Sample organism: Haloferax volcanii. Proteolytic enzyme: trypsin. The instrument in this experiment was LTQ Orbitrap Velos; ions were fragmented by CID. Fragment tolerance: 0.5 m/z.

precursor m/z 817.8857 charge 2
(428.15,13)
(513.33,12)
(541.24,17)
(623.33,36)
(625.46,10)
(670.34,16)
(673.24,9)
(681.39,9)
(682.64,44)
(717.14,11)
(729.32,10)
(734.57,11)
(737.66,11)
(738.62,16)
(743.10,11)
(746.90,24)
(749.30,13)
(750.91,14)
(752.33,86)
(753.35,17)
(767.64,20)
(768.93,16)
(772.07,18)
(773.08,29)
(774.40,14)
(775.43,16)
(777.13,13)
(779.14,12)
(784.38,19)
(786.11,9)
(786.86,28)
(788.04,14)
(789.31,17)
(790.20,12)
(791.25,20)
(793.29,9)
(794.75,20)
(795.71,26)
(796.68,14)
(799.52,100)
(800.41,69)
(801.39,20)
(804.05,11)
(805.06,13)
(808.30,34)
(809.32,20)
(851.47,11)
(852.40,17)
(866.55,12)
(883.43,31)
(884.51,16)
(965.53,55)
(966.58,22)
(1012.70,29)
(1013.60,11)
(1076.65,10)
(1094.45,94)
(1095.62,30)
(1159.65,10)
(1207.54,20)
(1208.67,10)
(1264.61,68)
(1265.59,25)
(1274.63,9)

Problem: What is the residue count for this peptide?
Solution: 15 residues in total.

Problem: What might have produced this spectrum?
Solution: AAEVGIENVEFDEGR
Match confidence: 0.99

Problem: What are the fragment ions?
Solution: 623.33 (y5) | 752.33 (y6) | 851.47 (y7) | 965.53 (y8) | 1094.45 (y9) | 1207.54 (y10) | 1264.61 (y11) | 682.64 (y12++) | 746.90 (y13++) | 428.15 (b5) | 541.24 (b6) | 670.34 (b7) | 784.38 (b8) | 883.43 (b9) | 1159.65 (b11) | 1274.63 (b12) | 513.33 (a6) | 753.35 (y6 isotope) | 884.51 (b9 isotope) | 966.58 (y8 isotope) | 1095.62 (y9 isotope) | 1208.67 (y10 isotope) | 1265.59 (y11 isotope)

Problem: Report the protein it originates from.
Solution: Methyltransferase domain-containing protein (FQA18_15395, A0A558G7Q5), residues 85 to 99.

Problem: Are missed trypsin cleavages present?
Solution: No, none.

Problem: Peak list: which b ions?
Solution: b5, b6, b7, b8, b9, b11 and b12.